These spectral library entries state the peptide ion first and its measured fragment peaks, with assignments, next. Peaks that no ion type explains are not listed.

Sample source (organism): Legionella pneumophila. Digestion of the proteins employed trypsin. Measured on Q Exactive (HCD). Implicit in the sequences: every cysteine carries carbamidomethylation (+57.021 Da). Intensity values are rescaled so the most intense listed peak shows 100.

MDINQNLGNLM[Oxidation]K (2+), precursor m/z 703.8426
m=101.071 i=13 <immonium Q>
m=104.053 i=37 <immonium M>
m=129.102 i=29 <y1-H2O>
m=130.086 i=18 <y1-NH3>
m=147.113 i=31 <y1>
m=219.080 i=23 <a2>
m=247.075 i=100 <b2>
m=294.148 i=32 <y2>
m=360.158 i=21 <b3>
m=407.232 i=15 <y3>
m=474.201 i=12 <b4>
m=514.298 i=26 <y5-CH4SO>
m=578.297 i=63 <y5>
m=691.381 i=27 <y6>
m=741.425 i=23 <y7-CH4SO>
m=805.423 i=40 <y7>
m=916.454 i=18 <y8-NH3>
m=933.481 i=18 <y8>
m=983.527 i=29 <y9-CH4SO>
m=1047.525 i=39 <y9>
Probability: 99%

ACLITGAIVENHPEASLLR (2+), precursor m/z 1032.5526
m=175.119 i=18 <y1>
m=201.123 i=5 <SL internal>
m=215.139 i=7 <IT internal>
m=230.113 i=6 <TGA internal>
m=232.075 i=62 <b2>
m=288.203 i=5 <y2>
m=328.223 i=6 <LIT internal>
m=343.197 i=7 <ITGA internal>
m=345.159 i=100 <b3>
m=387.206 i=5 <CLI internal>
m=430.248 i=9 <a4>
m=458.243 i=15 <b4>
m=488.319 i=9 <y4>
m=541.280 i=6 <b5-H2O>
m=559.291 i=9 <b5>
m=559.356 i=16 <y5>
m=616.313 i=10 <b6>
m=632.836 i=6 <y11^2>
m=659.355 i=9 <a7>
m=669.339 i=12 <b7-H2O>
m=687.349 i=34 <b7>
m=689.377 i=8 <y12^2>
m=753.407 i=17 <y14^2>
m=782.423 i=6 <b8-H2O>
m=785.451 i=89 <y7>
m=800.434 i=14 <b8>
m=803.931 i=29 <y15^2>
m=860.473 i=14 <y16^2>
m=899.502 i=5 <b9>
m=917.015 i=12 <y17^2>
m=922.510 i=30 <y8>
m=1023.545 i=8 <parent-H2O^2>
m=1024.040 i=15 <parent-NH3^2>
m=1036.553 i=32 <y9>
m=1165.596 i=47 <y10>
m=1247.636 i=5 <y11-NH3>
m=1251.651 i=7 <a12>
m=1264.664 i=69 <y11>
m=1279.646 i=16 <b12>
m=1377.749 i=38 <y12>
m=1448.785 i=16 <y13>
m=1505.809 i=47 <y14>
m=1606.855 i=61 <y15>
m=1719.937 i=9 <y16>
Probability: 99%

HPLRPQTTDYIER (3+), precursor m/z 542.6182
m=101.071 i=3 <immonium Q>
m=110.072 i=100 <immonium H>
m=112.087 i=1 <immonium R-NH3>
m=136.076 i=3 <immonium Y>
m=158.092 i=1 <y1-NH3>
m=175.119 i=15 <y1>
m=235.119 i=6 <b2>
m=304.161 i=2 <y2>
m=367.245 i=5 <PLR internal>
m=496.932 i=2 <y12^3>
m=523.772 i=1 <b9^2>
m=536.614 i=4 <parent-H2O^3>
m=580.309 i=12 <y4>
m=605.304 i=2 <b10^2>
m=639.825 i=1 <y10^2>
m=695.335 i=3 <y5>
m=696.368 i=6 <y11^2>
m=736.386 i=2 <y12-NH3^2>
m=744.894 i=71 <y12^2>
m=796.385 i=2 <y6>
m=1122.543 i=7 <y9>
Probability: 99%

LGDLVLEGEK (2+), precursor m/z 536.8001
m=129.103 i=23 <y1-H2O>
m=130.087 i=9 <y1-NH3>
m=143.118 i=24 <a2>
m=147.113 i=18 <y1>
m=171.113 i=38 <b2>
m=258.145 i=8 <a3>
m=286.140 i=94 <b3>
m=333.177 i=35 <y3>
m=371.229 i=35 <a4>
m=385.208 i=15 <GDLV internal>
m=399.224 i=22 <b4>
m=444.209 i=8 <y4-H2O>
m=462.220 i=25 <y4>
m=470.298 i=7 <a5>
m=498.293 i=8 <b5>
m=575.305 i=76 <y5>
m=674.373 i=71 <y6>
m=787.458 i=35 <y7>
m=902.485 i=43 <y8>
m=959.506 i=100 <y9>
Probability: 99%

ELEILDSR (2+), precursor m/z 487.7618
m=102.055 i=26 <a1>
m=158.092 i=3 <y1-NH3>
m=175.119 i=8 <y1>
m=199.180 i=12 <IL-CO internal>
m=201.123 i=2 <LD-CO internal>
m=215.139 i=62 <a2>
m=225.123 i=28 <b2-H2O>
m=227.175 i=4 <IL internal>
m=229.118 i=2 <LD internal>
m=243.134 i=21 <b2>
m=245.124 i=3 <y2-NH3>
m=245.635 i=3 <y4^2>
m=262.151 i=100 <y2>
m=354.166 i=20 <b3-H2O>
m=359.167 i=2 <y3-H2O>
m=360.151 i=3 <y3-NH3>
m=372.176 i=8 <b3>
m=377.178 i=35 <y3>
m=467.250 i=3 <b4-H2O>
m=472.251 i=2 <y4-H2O>
m=490.262 i=63 <y4>
m=603.346 i=46 <y5>
m=714.378 i=13 <y6-H2O>
m=732.388 i=44 <y6>
m=845.474 i=2 <y7>
Probability: 99%

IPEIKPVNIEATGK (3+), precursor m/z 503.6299
m=129.103 i=97 <y1-H2O>
m=130.087 i=9 <y1-NH3>
m=147.113 i=16 <y1>
m=183.150 i=18 <a2>
m=187.108 i=12 <y2-NH3>
m=204.135 i=20 <y2>
m=211.144 i=13 <b2>
m=305.182 i=16 <y3>
m=340.187 i=28 <b3>
m=376.219 i=22 <y4>
m=464.759 i=8 <y9^2>
m=465.934 i=100 <y13^3>
m=468.283 i=10 <PEIK internal>
m=487.252 i=7 <y5-H2O>
m=505.262 i=35 <y5>
m=528.807 i=17 <y10^2>
m=585.349 i=11 <y11^2>
m=618.347 i=20 <y6>
m=640.866 i=20 <y12-H2O^2>
m=649.871 i=15 <y12^2>
m=698.397 i=37 <y13^2>
m=732.390 i=25 <y7>
m=928.512 i=92 <y9>
m=1056.606 i=12 <y10>
Probability: 99%